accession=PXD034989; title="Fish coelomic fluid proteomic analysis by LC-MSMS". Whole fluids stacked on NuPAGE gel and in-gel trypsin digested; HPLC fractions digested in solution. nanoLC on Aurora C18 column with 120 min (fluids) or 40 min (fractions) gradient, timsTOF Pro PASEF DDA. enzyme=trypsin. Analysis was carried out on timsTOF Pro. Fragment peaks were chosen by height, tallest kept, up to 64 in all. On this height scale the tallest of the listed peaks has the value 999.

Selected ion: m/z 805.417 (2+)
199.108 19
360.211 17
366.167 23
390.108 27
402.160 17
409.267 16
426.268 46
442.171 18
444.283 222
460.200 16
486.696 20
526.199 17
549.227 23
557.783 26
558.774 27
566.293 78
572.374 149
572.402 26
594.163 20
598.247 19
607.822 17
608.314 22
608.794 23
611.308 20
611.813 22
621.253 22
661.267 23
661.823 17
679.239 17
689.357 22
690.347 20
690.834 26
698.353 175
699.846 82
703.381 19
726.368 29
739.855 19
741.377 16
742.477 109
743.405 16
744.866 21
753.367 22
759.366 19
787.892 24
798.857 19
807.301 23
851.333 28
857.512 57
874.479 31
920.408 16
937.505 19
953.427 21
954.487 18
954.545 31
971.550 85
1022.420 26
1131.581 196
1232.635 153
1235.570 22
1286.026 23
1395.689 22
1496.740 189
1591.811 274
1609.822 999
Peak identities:
ion	m/z
y4	444.283
y5 +K	572.374
y7 +GL	742.477
y8 +D	857.512
y9 +N	971.550
y10 +C[Carbamidomethyl]	1131.581
y10++	566.293
y11 +T	1232.635
y12 +Y	1395.689
y12++	698.353
y13 +T	1496.740
y4-H2O	426.268
y10-NH3++	557.783
y11-H2O++	607.822
y11-NH3++	608.314
b7-NH3	851.333
precursor	1609.822
int. PT	199.108
int. TYT	366.167
int. C[Carbamidomethyl]ND	390.108
int. TYTC[Carbamidomethyl]	526.199
Best match: LTYTC[Carbamidomethyl]NDGLKPTVK [high, 99%]
Chemical formula: C70H116N18O23S; Explained intensity: 69%; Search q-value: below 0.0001; Protein: Complement factor H-like (LOC116046164, A0A8C9X943); Location: 104-117; Order taken from the database: G8-L9, P11-K14